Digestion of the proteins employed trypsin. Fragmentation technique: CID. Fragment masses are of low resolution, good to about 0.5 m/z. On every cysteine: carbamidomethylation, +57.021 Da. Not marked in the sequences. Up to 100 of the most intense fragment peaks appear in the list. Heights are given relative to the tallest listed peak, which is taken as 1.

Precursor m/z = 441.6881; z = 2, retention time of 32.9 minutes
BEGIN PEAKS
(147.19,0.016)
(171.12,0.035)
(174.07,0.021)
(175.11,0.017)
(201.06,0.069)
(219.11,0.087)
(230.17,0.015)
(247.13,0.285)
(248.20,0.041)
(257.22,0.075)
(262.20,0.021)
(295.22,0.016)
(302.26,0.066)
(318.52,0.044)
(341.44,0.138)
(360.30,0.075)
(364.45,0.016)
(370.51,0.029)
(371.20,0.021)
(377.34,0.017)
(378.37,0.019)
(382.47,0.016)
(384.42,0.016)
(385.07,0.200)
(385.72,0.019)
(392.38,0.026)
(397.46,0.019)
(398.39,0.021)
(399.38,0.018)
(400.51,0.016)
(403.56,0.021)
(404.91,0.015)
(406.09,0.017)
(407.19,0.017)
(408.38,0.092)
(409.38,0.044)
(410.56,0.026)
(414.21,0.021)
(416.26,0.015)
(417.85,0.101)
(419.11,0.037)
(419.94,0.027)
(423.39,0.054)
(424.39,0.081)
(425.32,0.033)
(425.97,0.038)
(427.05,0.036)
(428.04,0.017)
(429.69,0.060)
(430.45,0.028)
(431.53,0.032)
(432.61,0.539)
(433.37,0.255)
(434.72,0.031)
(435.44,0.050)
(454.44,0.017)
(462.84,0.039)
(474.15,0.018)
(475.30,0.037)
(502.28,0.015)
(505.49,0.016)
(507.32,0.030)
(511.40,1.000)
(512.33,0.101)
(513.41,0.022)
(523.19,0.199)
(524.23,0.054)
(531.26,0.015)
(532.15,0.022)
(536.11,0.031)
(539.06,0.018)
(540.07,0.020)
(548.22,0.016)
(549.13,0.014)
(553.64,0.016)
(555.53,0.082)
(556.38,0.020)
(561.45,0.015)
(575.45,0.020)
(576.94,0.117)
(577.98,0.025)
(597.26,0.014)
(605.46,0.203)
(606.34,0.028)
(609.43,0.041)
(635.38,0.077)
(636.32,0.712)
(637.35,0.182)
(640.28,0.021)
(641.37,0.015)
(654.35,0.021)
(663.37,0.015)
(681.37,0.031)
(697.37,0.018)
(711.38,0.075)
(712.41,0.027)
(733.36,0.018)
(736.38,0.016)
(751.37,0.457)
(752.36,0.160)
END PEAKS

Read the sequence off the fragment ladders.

For precursor m/z 441.6881 and charge 2+: neutral mass 881.362 Da.

y-ion ladder, read starting at the C-terminus, from H2O plus a proton (19.018):
y 408.38: +389.36 = an unassigned stretch
y 523.19: +114.81 = D
y 636.32: +113.13 = L/I
y 751.37: +115.05 = D
MH+ - last y ion: 131.00 = M

From the N-terminus, the b series, with one proton (1.007) as its origin:
b2 247.13: +246.12 = possibly D + M, or F + V, or M(+15.99) + V
b3 360.30: +113.17 = L/I
b4 475.30: +115.00 = D
b5 635.38: +160.08 = C(+57.02)
What is left from the last b ion to MH+ less water: 228.98 = possibly D + N, or K/Q + T

Sequence with mass gaps: MDLDC(228.98 Da). Mass does not tell L from I, so L stands for either.

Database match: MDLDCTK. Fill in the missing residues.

228.98 = TK (calculated 229.143)
Peptide mass: 881.362 Da (calculated).

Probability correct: 99%
Fragment annotation: 408.38 [y3] | 523.19 [y4] | 636.32 [y5] | 751.37 [y6] | 247.13 [b2] | 360.30 [b3] | 475.30 [b4] | 635.38 [b5] | 219.11 [a2] | 432.61 [prec-H2O(2+)] | 524.23 [y4+i] | 637.35 [y5+i] | 752.36 [y6+i]